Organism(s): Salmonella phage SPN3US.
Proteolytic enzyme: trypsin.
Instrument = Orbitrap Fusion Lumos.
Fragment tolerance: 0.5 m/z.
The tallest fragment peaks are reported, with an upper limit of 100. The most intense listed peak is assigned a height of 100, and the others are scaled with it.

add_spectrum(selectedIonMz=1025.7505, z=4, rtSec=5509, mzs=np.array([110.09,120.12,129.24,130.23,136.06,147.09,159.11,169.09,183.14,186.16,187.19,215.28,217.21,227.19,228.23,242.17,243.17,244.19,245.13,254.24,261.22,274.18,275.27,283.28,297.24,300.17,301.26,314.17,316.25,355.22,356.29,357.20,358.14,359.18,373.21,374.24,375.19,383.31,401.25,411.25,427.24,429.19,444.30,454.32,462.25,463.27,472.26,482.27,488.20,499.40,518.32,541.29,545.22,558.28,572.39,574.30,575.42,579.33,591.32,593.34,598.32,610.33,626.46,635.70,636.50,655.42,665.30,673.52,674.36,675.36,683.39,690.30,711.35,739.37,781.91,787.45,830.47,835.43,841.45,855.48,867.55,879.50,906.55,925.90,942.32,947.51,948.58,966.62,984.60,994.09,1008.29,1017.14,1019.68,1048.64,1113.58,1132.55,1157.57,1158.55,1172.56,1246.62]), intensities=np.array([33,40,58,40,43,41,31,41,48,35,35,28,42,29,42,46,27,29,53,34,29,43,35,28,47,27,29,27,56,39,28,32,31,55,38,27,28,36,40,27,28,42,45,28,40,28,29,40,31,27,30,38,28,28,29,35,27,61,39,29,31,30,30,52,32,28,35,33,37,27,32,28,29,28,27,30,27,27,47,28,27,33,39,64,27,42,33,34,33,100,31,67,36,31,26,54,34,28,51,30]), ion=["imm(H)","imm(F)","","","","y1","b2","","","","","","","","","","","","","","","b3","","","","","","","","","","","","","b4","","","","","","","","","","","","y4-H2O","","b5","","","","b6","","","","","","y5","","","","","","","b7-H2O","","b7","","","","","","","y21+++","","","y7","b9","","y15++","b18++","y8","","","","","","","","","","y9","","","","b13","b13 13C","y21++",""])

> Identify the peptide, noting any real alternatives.
TGDVDGKPAAGGMLLQVM[Oxidation]PAQNAQAEDFDHLAMLTETIK (95%)

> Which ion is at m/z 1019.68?
The peak at m/z 1019.68 belongs to y9, i.e. the last 9 residues (LAMLTETIK), charge 1+.

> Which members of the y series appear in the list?
y1, y5, y7, y8, y9, y15 and y21.